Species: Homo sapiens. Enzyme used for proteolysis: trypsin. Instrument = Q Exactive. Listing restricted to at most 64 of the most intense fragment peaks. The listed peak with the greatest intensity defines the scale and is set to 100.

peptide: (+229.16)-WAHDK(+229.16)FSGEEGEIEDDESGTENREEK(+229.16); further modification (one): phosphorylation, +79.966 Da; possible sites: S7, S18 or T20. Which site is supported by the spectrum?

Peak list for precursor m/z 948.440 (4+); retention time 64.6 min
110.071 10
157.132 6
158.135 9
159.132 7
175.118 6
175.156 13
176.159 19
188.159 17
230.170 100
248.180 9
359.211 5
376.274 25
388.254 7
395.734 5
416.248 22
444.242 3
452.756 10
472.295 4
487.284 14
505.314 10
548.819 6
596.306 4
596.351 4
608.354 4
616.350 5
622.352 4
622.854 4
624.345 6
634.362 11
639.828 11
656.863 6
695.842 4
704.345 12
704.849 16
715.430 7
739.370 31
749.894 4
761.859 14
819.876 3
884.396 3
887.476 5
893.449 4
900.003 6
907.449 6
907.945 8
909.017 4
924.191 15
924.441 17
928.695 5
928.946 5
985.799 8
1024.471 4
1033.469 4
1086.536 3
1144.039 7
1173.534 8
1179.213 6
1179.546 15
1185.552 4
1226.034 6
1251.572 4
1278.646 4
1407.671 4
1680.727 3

The site of modification is S7; the peptide is (+229.16)-WAHDK(+229.16)FS(+79.97)GEEGEIEDDESGTENREEK(+229.16). There is a fit between y9++ at 639.828, y10++ at 704.345 and y11++ at 761.859 and S7, and none between y9++ at 639.828, y10++ at 704.345 and y11++ at 761.859 and S18. It is S7, and not T20, that fits y9++ at 639.828, y10++ at 704.345 and y11++ at 761.859.

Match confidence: confident, 99%
Explained peaks:
110.071,imm H
230.170,whole tag
376.274,y1
388.254,a1
395.734,y4++
416.248,b1
444.242,y5-NH3++
452.756,y5++
487.284,b2
505.314,y2
548.819,b5++
596.306,y8++
596.351,a3
616.350,y3-H2O
622.352,b6++
622.854,b6++ M+1
624.345,b3
634.362,y3
639.828,y9++
656.863,b7-H3PO4++
695.842,y10-NH3++
704.345,y10++
704.849,y10++ M+1
739.370,b4
749.894,b9-H3PO4++
761.859,y11++
887.476,y5-NH3
907.449,b12-H3PO4++
907.945,b12-H3PO4++ M+1
1024.471,y16-H2O++
1033.469,y16++
1251.572,b18-H3PO4++
1278.646,y9
1407.671,y10